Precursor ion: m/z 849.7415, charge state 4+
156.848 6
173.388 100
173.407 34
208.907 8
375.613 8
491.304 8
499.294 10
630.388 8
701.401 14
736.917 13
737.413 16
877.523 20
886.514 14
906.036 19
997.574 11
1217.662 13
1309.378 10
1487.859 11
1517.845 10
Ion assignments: 630.388 = y6; 886.514 = y9; 877.523 = y18(2+); 906.036 = y19(2+); 499.294 = b5; 997.574 = b11; 1217.662 = b13; 701.401 = b15(2+); 736.917 = b16(2+); 737.413 = b16(2+) 13C
Best match: KGLAELGSGLAYGLAALGPGIGIGIIFGQAISAIAR
Confidence: 90%
Lower-ranked matches: n/a
Modified residues: none
Elemental formula: C156H259N41O43
Monoisotopic mass: 3394.9340 Da
Mass error: +0.8 ppm
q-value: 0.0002
Source protein: ATP synthase subunit c (atpE, A0A0D8FYN3)
Position in protein: 19-54
Organism: Ferrimicrobium acidiphilum
Precursor neutral mass: 3394.937 Da

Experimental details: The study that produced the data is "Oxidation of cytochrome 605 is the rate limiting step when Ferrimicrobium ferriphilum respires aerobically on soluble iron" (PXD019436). The sample material stems from Ferrimicrobium acidiphilum DSM 19497. The sample: run type: fraction series; strain: DSM 19497; material: cells; fraction: basic reverse phase fraction 01. Enzymatic digestion was performed using trypsin. Setup: Orbitrap Fusion, HCD.